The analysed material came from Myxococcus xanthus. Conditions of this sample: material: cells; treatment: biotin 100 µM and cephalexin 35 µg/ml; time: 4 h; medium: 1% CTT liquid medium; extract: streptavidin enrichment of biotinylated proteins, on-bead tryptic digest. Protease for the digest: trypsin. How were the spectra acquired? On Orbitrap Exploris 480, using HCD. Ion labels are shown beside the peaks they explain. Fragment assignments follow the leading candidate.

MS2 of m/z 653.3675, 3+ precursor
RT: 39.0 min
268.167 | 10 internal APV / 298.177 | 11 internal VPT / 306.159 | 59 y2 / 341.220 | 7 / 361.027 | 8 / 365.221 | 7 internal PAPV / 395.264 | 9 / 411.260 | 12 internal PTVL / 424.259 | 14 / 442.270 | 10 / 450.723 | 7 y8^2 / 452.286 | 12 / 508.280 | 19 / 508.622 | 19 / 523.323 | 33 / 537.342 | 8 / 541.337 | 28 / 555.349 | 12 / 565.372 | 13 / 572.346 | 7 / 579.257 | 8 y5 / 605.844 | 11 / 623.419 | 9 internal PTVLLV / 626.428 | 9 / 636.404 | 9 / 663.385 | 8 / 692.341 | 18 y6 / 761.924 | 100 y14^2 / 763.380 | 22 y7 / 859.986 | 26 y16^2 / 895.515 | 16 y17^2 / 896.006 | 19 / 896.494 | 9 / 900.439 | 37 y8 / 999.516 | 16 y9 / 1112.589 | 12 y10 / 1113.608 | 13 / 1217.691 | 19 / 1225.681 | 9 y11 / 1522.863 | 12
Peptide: APAPVPTVLLVHALTGDMR - 99%
Modified residues: none
Molecular formula: C88H148N24O24S
Calculated mass: 1957.0819 Da
Explained intensity: 55%
Cleavages seen: 11 of 18
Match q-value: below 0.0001
Protein: Homoserine O-acetyltransferase (metXA, Q1CZY4)
Organism: Myxococcus xanthus
Precursor neutral mass: 1957.081 Da